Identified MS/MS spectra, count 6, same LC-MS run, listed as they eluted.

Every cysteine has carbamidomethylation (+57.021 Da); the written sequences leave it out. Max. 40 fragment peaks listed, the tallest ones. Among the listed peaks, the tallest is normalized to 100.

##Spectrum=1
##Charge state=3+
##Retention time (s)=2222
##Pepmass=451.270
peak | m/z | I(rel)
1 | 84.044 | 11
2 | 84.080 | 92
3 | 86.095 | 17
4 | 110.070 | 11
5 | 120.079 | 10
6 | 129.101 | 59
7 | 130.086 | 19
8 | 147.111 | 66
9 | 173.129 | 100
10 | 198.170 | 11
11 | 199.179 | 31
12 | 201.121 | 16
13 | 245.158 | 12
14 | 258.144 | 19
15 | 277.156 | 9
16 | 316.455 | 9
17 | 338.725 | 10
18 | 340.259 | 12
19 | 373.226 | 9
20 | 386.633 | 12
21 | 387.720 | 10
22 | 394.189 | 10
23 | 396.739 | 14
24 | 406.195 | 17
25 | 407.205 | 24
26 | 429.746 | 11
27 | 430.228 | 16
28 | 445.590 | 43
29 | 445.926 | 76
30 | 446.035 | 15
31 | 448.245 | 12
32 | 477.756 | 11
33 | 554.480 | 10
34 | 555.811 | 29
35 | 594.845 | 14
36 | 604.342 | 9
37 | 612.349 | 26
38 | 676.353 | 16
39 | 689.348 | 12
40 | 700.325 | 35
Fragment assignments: y1 147.111, y4 448.245, y6 676.353, y7++ 407.205, y10++ 555.811, y11++ 612.349, b6++ 338.725, y1-H2O 129.101, y1-NH3 130.086, y2-H2O 258.144, y4-H2O 430.228, b7-NH3++ 387.720, b11-NH3++ 594.845, prec-NH3+++ 445.590, int(LIL) 340.259, immonium E-H2O 84.044, immonium K-NH3 84.080, immonium L/I 86.095, immonium H 110.070
Candidate: KLILAHDIATEK
P(correct): 0.99
Other candidates: none
Modifications: none | Cleavages seen: 6 of 11

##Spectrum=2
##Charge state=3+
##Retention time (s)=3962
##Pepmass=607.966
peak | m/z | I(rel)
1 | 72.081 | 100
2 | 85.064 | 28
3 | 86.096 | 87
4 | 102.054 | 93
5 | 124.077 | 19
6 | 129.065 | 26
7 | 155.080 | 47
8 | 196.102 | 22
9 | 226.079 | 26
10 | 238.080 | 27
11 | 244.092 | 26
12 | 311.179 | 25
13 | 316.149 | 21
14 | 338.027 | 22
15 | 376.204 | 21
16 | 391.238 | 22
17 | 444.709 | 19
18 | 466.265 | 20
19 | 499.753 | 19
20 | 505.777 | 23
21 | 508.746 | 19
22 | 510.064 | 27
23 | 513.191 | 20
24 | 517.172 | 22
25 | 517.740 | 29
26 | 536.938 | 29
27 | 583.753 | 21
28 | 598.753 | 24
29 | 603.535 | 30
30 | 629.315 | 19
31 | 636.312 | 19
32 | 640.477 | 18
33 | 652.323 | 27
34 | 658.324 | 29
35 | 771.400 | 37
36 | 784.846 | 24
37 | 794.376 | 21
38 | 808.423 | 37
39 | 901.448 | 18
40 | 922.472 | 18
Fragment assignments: y4 466.265, y6 652.323, y7++ 376.204, y8 808.423, y9 922.472, b6 658.324, b7 771.400, y3-H2O 391.238, y10-NH3++ 517.740, int(DAG) 244.092, immonium V 72.081, immonium L/I 86.096, immonium E 102.054
Candidate: AFQDPVLENGVDAGVYK
P(correct): 0.90
Other candidates: none
Modifications: none | Cleavages seen: 7 of 16

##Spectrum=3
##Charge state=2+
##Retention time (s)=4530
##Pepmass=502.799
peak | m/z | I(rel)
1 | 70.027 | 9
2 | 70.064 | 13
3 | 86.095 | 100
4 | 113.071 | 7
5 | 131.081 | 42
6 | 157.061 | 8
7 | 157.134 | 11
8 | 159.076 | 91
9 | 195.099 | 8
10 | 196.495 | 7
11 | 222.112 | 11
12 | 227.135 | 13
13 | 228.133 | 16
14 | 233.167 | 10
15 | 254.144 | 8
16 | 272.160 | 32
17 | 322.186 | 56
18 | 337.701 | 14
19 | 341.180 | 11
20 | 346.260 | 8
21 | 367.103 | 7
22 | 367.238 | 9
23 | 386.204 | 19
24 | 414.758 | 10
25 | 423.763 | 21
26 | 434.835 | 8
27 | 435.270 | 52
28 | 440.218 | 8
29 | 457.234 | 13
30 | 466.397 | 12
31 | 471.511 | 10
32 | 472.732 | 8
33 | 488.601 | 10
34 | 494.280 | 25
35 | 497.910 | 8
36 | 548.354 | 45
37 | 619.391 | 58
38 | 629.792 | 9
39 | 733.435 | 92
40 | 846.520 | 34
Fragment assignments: y2 322.186, y3 435.270, y4 548.354, y5 619.391, y6 733.435, y7 846.520, y7++ 423.763, b2 159.076, b3 272.160, b4 386.204, b5 457.234, b5-NH3 440.218, a2 131.081, prec-NH3++ 494.280, int(LN) 228.133, immonium L/I 86.095
Candidate: SALNALLFR
P(correct): 0.99
Other candidates: none
Modifications: none | Cleavages seen: 6 of 8

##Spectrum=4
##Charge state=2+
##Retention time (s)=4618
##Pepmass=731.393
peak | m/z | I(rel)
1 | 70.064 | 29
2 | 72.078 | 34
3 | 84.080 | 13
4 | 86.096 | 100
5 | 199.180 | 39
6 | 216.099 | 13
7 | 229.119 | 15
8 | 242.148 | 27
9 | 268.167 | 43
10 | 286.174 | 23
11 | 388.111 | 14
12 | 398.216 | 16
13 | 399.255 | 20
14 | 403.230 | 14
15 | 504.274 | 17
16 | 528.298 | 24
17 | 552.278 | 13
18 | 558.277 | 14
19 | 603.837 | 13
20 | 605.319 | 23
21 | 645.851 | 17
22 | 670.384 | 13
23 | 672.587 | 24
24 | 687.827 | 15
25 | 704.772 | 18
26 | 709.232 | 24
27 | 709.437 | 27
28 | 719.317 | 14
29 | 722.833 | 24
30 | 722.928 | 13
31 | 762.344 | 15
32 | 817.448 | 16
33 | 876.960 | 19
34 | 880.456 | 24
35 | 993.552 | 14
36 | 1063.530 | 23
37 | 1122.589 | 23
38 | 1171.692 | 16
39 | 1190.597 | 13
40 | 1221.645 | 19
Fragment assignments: y4 504.274, y5 605.319, b3 286.174, b4 399.255, b5 528.298, b3-H2O 268.167, immonium L/I 86.096
Candidate: ATLIESEITSLER
P(correct): 0.90
Other candidates: none
Modifications: none | Cleavages seen: 5 of 12

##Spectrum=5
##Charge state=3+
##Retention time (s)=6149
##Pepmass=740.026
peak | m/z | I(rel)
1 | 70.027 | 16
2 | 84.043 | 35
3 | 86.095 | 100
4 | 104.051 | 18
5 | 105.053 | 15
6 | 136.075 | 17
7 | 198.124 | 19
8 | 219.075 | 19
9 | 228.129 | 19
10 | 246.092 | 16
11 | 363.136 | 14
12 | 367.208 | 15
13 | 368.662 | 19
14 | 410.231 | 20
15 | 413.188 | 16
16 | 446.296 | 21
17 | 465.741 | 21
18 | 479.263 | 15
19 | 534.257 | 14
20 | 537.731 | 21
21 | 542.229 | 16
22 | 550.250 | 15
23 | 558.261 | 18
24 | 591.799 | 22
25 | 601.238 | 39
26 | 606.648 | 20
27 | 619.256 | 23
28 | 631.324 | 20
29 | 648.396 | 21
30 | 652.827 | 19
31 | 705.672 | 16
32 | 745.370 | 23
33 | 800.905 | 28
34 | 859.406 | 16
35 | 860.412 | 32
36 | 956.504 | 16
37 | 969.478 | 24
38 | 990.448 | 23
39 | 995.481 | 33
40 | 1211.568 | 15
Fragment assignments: y5 631.324, y6 745.370, y7 859.406, y8 990.448, b5 619.256, b5-H2O 601.238, b11-NH3 1211.568, immonium L/I 86.095, immonium M 104.051
Candidate: EIMNMPAIQSLMNNPDLMR
P(correct): 0.90
Other candidates: none
Modifications: none | Cleavages seen: 5 of 18

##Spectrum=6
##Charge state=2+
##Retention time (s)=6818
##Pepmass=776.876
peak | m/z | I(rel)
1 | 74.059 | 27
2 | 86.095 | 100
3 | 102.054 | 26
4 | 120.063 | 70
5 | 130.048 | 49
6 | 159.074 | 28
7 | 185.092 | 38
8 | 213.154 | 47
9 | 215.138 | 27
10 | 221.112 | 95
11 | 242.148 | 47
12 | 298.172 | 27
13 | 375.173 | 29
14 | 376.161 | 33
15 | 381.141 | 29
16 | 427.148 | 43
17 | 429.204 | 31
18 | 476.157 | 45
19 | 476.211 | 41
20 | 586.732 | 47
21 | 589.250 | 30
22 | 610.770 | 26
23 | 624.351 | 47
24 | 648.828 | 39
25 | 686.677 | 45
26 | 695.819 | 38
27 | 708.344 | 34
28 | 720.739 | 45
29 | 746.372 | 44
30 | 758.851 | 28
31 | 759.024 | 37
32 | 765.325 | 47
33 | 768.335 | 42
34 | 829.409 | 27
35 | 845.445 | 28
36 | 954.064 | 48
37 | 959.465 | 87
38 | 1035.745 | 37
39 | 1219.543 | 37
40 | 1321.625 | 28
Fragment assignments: y1 120.063, y2 221.112, b5 476.157, b6 589.250, b10 959.465, b12 1219.543, y1-H2O 102.054, a1 74.059, immonium L/I 86.095
Candidate: TSDGDIVSAIMELTT
P(correct): 0.90
Other candidates: none
Modifications: none | Cleavages seen: 6 of 14

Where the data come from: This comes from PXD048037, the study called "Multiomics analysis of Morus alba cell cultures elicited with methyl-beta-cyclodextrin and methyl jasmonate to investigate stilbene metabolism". Species: Morus alba. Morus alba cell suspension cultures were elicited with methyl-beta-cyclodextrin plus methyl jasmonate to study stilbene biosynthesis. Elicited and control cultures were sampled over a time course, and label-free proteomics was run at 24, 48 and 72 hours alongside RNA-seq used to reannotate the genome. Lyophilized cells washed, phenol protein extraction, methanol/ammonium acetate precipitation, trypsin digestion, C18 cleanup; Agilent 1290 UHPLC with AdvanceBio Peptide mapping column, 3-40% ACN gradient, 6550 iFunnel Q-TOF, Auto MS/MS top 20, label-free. Experimental condition: material: suspension culture cells; extract: total protein, phenol extraction, tryptic digest. Enzyme: trypsin. MS2 spectra: CID, acquired on 6550 iFunnel Q-TOF LC/MS.